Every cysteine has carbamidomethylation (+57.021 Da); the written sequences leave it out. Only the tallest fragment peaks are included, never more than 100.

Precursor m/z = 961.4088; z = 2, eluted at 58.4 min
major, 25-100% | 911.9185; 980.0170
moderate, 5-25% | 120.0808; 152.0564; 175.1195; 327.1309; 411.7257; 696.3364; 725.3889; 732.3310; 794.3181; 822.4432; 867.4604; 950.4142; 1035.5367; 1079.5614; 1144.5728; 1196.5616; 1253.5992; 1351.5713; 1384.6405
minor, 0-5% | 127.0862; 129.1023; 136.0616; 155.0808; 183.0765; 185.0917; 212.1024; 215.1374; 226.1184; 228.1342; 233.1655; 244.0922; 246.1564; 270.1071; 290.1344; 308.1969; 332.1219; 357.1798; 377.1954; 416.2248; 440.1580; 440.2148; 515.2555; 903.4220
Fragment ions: 175.1195 [y1 +R], 246.1564 [y2 +A], 377.1954 [y3 +M], 732.3310 [y6 +PEE], 1351.5713 [y12], 155.0808 [b2 +GP], 212.1024 [b3 +G], 327.1309 [b4 +D], 440.2148 [b5 +L], 1196.5616 [y11-H3PO4], 1253.5992 [y12-H3PO4], 1384.6405 [y13-H3PO4], 127.0862 [a2], 270.1071 [int PGD]
Sequence: GPGDLMGPQGLS[Phospho]PEEMAR - 99%
Molecular formula: C76H125N22O30PS2
Precursor error: -4.2 ppm
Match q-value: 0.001
Protein match: B-cell CLL/lymphoma 9-like protein (BCL9L, Q86UU0)
Protein positions: 802-819
Taxon: Homo sapiens
Measured neutral mass: 1920.803 Da

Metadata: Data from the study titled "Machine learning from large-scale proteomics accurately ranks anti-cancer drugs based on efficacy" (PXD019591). Taxon: Homo sapiens. Cleavage enzyme: trypsin. The mass spectrometer was Q Exactive Plus.